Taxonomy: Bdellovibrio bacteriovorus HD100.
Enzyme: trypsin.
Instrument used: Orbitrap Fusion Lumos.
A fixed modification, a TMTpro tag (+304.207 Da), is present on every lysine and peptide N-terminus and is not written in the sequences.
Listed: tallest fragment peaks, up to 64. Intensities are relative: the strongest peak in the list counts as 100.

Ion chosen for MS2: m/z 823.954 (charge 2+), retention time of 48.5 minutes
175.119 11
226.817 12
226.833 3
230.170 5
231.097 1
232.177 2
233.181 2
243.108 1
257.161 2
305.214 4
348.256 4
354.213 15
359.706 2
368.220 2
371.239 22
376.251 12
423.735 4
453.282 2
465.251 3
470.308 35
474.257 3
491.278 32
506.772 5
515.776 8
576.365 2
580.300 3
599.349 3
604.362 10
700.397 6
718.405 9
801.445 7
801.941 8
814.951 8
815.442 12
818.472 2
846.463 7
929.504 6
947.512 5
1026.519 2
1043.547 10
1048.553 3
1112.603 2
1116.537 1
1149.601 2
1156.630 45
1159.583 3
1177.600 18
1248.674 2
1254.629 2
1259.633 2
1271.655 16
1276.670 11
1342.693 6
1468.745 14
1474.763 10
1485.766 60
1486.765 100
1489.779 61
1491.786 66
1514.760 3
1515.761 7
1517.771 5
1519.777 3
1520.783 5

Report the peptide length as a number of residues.
Residues: 12.

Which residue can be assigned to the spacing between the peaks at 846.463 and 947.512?
The interval measures 101.049 and matches threonine (T), residue mass 101.048.

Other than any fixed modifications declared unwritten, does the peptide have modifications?
No, nothing to report.

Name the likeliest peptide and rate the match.
ADINQTTEVPVR - firm, 99%

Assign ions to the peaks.
- y1, 175.119
- y3, 371.239
- y4, 470.308
- y5, 599.349
- y6, 700.397
- y7, 801.445
- y8, 929.504
- y8++, 465.251
- y9, 1043.547
- y10, 1156.630
- y11, 1271.655
- b1, 376.251
- b2, 491.278
- b3, 604.362
- b4, 718.405
- b5, 846.463
- b6, 947.512
- b7, 1048.553
- b8, 1177.600
- b9, 1276.670
- y2-NH3, 257.161
- y3-NH3, 354.213
- y4-NH3, 453.282
- y9-NH3, 1026.519
- y11-NH3, 1254.629
- b8-H2O, 1159.583
- b9-NH3, 1259.633
- a1, 348.256
- a3, 576.365
- a5, 818.472
- a8, 1149.601
- a9, 1248.674
- precursor-H2O++, 814.951
- precursor-NH3++, 815.442
- internal-TE, 231.097
- internal-NQ, 243.108
- cleaved tag, 305.214

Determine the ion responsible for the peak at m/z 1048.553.
It is b7 at m/z 1048.553: the first 7 residues (ADINQTT), charge 1+.